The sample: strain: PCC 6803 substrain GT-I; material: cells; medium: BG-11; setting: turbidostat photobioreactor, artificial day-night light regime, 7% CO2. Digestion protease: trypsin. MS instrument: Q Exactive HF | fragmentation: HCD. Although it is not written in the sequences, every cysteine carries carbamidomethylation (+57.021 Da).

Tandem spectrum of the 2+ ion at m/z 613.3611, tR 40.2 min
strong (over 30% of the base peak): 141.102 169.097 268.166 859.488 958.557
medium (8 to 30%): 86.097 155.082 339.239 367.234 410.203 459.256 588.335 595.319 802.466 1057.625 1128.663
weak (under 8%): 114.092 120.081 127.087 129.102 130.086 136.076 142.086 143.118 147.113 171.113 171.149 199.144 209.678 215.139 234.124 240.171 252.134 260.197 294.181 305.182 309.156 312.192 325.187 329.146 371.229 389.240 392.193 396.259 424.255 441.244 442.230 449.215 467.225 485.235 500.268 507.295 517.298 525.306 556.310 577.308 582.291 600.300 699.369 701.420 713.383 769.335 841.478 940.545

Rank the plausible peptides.
PAVVGTIAQEIK - 99%

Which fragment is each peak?
imm L/I 86.097
y1-18 129.102
y1-17 130.086
a2 141.102
AV-28 internal 143.118
y1 147.113
b2 169.097
AV internal 171.113
VV-28 internal 171.149
VV internal 199.144
TI internal 215.139
a3 240.171
y2 260.197
b3 268.166
AQE internal 329.146
a4 339.239
b4 367.234
y3-18 371.229
y3 389.240
a5 396.259
b5 424.255
IAQE internal 442.230
y4-17 500.268
b6-18 507.295
y4 517.298
b6 525.306
y5 588.335
y6 701.420
y7 802.466
y8-18 841.478
y8 859.488
y9-18 940.545
y9 958.557
y10 1057.625
y11 1128.663

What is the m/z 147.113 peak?
For m/z 147.113, the assignment is y1: the last residue (K), charge 1+.

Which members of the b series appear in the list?
b2, b3, b4, b5 and b6.